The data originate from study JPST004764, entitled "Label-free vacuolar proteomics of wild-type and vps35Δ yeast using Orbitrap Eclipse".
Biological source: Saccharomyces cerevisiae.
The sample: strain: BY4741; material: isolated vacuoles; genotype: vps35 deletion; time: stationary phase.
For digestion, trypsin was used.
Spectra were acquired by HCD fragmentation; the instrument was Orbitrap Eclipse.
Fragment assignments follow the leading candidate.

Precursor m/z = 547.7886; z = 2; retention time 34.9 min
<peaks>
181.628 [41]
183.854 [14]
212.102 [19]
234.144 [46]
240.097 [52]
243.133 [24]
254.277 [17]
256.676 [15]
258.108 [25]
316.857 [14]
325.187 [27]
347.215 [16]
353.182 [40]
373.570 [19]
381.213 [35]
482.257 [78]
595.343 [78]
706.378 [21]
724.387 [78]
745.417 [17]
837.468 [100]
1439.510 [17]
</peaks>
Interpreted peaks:
234.144 y2 +SK
381.213 y3 +F
482.257 y4 +T
595.343 y5 +I
724.387 y6 +E
837.468 y7 +L
258.108 b2 +EQ
706.378 y6-H2O
240.097 b2-H2O
353.182 b3-H2O
243.133 LE internal
First choice: EQLEITFSK
Estimated confidence: 0.99
Not ruled out: none
Modified residues: none; Molecular formula: C49H79N11O17; Monoisotopic mass: 1093.5655 Da; Mass error: -2.6 ppm; Cleavages seen: 6 of 8; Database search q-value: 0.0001; Protein match: DNA mismatch repair protein MSH6 (MSH6, Q03834); Protein positions: 687-695; Precursor neutral mass: 1093.563 Da; Residues the ladder does not order: E1-Q2, S8-K9